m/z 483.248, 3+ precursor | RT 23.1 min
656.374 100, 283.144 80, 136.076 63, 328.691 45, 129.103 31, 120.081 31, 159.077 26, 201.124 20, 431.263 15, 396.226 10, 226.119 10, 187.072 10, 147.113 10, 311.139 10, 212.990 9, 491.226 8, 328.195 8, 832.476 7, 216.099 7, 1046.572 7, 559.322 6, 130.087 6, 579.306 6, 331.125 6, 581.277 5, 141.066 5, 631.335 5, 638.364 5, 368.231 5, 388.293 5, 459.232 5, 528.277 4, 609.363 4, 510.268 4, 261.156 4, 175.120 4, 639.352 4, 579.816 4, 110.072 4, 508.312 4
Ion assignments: y1 +K at 147.113, y3 +IK at 388.293, y7 at 832.476, y9 +DV at 1046.572, y11^2 +SQ at 631.335, b2 +DA at 187.072, y1-H2O at 129.103, y1-NH3 at 130.087, y10-NH3^2 at 579.306, a2 at 159.077
Likeliest peptide: DASQDVDESIIKK
Match confidence: 0.90
Modifications: none; Calculated mass: 1446.7202 Da; Matched intensity: 19%; Taxon: Danio rerio; Measured neutral mass: 1446.722 Da; Order not fixed by the main ion series: D1-A2, S3-Q4, D5-V6, D7-I10, I11-K12

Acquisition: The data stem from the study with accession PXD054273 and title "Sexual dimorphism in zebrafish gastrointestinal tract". Derived from Danio rerio. The sample: material: gastrointestinal tract. Enzyme: trypsin. Fragmentation by HCD; spectra measured on Q Exactive HF.